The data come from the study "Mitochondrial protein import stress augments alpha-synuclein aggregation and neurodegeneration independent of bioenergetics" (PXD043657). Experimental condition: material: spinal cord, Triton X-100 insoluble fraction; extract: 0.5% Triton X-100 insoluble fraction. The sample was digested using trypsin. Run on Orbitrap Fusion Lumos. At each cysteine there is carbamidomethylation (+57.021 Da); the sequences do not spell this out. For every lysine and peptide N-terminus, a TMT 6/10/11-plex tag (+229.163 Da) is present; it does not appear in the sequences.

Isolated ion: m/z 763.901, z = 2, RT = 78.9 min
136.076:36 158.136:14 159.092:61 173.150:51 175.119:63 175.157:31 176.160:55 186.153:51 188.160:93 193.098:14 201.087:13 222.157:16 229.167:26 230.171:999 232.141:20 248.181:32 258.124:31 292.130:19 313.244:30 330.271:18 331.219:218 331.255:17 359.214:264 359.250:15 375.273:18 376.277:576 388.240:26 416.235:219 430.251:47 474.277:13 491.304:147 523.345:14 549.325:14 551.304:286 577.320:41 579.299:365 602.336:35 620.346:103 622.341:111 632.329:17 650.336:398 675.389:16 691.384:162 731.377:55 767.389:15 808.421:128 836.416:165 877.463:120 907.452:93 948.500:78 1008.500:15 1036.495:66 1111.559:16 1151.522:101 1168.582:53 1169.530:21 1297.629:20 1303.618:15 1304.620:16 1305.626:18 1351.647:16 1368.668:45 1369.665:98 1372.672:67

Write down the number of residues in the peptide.
Residues: 9.

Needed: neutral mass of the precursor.
1525.787 Da, from (m/z − 1.00728) × 2.

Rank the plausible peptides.
EGYAWAEDK
Chance of being right: 99%
Other contenders: none

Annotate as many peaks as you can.
immonium Y	136.076
immonium W	159.092
int AE	201.087
whole tag	230.171
int AW	258.124
int GYA	292.130
a1	331.219
b1	359.214
y1-17	359.250
y1	376.277
a2	388.240
b2	416.235
y2-17	474.277
y2	491.304
a3	551.304
b3	579.299
y3-18	602.336
y3	620.346
a4	622.341
b4-18	632.329
b4	650.336
y4	691.384
a5	808.421
b5	836.416
y5	877.463
b6	907.452
y6	948.500
a7	1008.500
b7	1036.495
y7	1111.559
b8	1151.522
y8	1168.582

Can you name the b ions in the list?
b1, b2, b3, b4, b5, b6, b7 and b8.